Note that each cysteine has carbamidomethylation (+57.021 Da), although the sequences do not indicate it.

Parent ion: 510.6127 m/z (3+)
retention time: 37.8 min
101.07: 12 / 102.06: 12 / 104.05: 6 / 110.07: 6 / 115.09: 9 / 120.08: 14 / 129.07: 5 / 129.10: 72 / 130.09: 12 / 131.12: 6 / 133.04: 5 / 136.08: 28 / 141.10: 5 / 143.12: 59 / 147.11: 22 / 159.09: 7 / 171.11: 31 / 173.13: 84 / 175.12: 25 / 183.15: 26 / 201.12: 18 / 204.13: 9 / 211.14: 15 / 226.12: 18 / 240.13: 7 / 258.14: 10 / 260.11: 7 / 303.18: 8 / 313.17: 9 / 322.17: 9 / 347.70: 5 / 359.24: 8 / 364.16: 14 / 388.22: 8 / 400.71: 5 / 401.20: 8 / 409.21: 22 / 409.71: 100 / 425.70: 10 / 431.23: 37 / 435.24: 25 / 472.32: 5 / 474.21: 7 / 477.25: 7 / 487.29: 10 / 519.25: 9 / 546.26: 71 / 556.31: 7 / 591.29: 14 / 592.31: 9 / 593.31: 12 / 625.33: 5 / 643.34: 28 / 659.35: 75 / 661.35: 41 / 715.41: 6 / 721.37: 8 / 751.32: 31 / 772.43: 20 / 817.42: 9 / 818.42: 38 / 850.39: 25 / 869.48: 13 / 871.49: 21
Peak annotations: imm(Q) at 101.07; y1+ at 175.12; internal-SAV-H2O at 240.13; internal-SAV at 258.14; y2+ at 303.18; b7-H2O++ at 322.17; b4+ at 388.22; y3+ at 431.23; y7++ at 435.24; b5+ at 487.29; y4+ at 546.26; b6-H2O+ at 556.31; b7-H2O+ at 643.34; y5+ at 659.35; b7+ at 661.35; y6+ at 772.43; y7+ at 869.48; b9+ at 871.49
Peptide: KTSAVSSPLLDQQR, probability 0.99
Formula: C64H112N20O23; Calculated monoisotopic mass: 1528.8209 Da; Error: -3.0 ppm; Matched intensity: 34%; Bond coverage: 9 of 13; Taxon: Homo sapiens; Observed mass: 1528.816 Da; Stretches of unproven order: K1-A4

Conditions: Sampled organism(s): Homo sapiens. Sample details: method: strong cation exchange fractionation; extract: strong cation exchange peptide fraction; fraction: SCX fraction 5. The sample was digested using trypsin. Fragmentation type: HCD.